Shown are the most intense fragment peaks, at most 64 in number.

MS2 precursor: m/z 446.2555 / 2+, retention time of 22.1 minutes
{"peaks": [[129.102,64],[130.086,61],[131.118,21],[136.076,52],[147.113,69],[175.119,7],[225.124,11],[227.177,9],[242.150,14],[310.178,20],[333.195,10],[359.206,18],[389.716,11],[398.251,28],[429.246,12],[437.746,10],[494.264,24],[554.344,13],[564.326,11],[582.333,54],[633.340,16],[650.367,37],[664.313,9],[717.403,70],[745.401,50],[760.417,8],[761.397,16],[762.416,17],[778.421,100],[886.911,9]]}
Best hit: LQRPSYK, confident, 98%
Chemical formula: C40H66N12O11
Calculated mass: 890.4974 Da
Matched intensity: 87%
Bond coverage: 5 of 6
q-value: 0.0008
From protein: Segment polarity protein dishevelled homolog DVL-3 (DVL3, Q92997)
Species: Homo sapiens
Precursor neutral mass: 890.496 Da
Peptide ends: one end was not made by the enzyme
Fragment ions: 129.102 -> y1-H2O, 130.086 -> y1-NH3, 136.076 -> immonium Y, 147.113 -> y1, 225.124 -> b2-NH3, 242.150 -> b2, 310.178 -> y2, 389.716 -> y6^2+, 398.251 -> b3, 437.746 -> precursor-NH3^2+, 494.264 -> y4, 554.344 -> a5, 564.326 -> b5-H2O, 582.333 -> b5, 633.340 -> y5-NH3, 650.367 -> y5, 717.403 -> a6, 745.401 -> b6, 760.417 -> y6-H2O, 761.397 -> y6-NH3, 778.421 -> y6

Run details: Sampled organism(s): Homo sapiens. Conditions of this sample: strain: HEK293T; material: cells, anti-FLAG immunoprecipitate (DVL3 gel band); genotype: FLAG-DVL3 overexpression; treatment: PLK1 co-expression; extract: unenriched digest. Protease used: trypsin. MS instrument: LTQ Orbitrap Elite | fragmentation: HCD.